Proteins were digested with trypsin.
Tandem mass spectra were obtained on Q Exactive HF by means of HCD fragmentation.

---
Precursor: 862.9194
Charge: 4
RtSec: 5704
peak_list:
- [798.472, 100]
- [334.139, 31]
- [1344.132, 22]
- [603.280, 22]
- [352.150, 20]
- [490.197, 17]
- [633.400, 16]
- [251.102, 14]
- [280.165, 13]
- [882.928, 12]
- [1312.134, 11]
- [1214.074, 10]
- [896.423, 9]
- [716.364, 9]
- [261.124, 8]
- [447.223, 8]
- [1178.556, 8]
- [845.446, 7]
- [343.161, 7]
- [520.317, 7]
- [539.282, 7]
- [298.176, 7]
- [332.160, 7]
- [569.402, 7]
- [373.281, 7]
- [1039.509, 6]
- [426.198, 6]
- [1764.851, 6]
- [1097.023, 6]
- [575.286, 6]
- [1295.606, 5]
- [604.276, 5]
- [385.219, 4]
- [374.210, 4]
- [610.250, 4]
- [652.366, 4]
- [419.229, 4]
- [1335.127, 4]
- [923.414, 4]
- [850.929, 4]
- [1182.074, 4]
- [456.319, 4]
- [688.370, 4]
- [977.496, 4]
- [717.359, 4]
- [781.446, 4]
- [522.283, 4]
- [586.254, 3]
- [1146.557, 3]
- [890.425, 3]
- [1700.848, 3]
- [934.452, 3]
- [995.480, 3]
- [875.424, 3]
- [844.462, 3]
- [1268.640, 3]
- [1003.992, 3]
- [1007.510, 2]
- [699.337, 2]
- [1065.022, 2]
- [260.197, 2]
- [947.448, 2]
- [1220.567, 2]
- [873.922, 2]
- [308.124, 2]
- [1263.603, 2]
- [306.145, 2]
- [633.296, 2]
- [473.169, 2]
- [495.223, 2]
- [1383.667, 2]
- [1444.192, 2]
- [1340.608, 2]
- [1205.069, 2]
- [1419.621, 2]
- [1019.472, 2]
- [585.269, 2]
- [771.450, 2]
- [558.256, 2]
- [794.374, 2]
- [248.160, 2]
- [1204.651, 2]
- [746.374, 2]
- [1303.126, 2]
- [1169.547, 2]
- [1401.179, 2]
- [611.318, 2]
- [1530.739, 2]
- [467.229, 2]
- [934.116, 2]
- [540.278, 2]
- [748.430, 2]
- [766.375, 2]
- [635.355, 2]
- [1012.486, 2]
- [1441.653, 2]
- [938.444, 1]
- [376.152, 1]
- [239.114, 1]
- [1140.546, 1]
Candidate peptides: {"SYTLPSLPYAYDALEPHFDKQTM(ox)EIHHTK": "99%"}
Mods: oxidation on M23 | Error: +1.1 ppm | Intensity explained: 46% | Cleavages seen: 22 of 28 | Measured neutral mass: 3447.648 Da | Residues the ladder does not order: S1-Y2, P16-H17, T22-I25, T28-K29
Matched peaks:
248.16 y2
385.22 y3
522.28 y4
1012.49 y8
1140.55 y9
1268.64 y10
1383.67 y11
1530.74 y12
1764.85 y14
882.93 y14 2+
947.45 y15 2+
1003.99 y16 2+
1039.51 y17 2+
1097.02 y18 2+
1178.56 y19 2+
1214.07 y20 2+
1295.61 y21 2+
1344.13 y22 2+
896.42 y22 3+
934.12 y23 3+
1444.19 y24 2+
995.48 y25 3+
251.10 b2
352.15 b3
1204.65 y10-CH4SO
1700.85 y14-CH4SO
850.93 y14-CH4SO 2+
873.92 y14-H2O 2+
938.44 y15-H2O 2+
1007.51 y17-CH4SO 2+
1065.02 y18-CH4SO 2+
1169.55 y19-H2O 2+
1182.07 y20-CH4SO 2+
1205.07 y20-H2O 2+
1263.60 y21-CH4SO 2+
1312.13 y22-CH4SO 2+
1335.13 y22-H2O 2+
334.14 b3-H2O
447.22 b4-H2O
1146.56 b20-NH3 2+
280.17 internal LPS-H2O
298.18 internal LPS
332.16 internal PYA
374.21 internal LPY
495.22 internal PYAY
610.25 internal PYAYD
934.45 y23 3+ 13C